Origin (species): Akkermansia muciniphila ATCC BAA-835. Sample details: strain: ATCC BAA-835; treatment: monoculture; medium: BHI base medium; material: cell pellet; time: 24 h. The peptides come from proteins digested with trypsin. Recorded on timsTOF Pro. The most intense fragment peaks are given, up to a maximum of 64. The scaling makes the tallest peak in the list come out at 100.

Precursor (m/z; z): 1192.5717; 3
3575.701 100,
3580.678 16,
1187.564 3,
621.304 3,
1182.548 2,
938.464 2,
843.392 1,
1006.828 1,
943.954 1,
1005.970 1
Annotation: b5 621.30, b19^2 943.95, b17-NH3^2 843.39, precursor 3575.70
Proposed sequence: QQHQVAGNTPAPAAETTPSSAASGPEEGFLQANSPK
Reliability: weak, 60%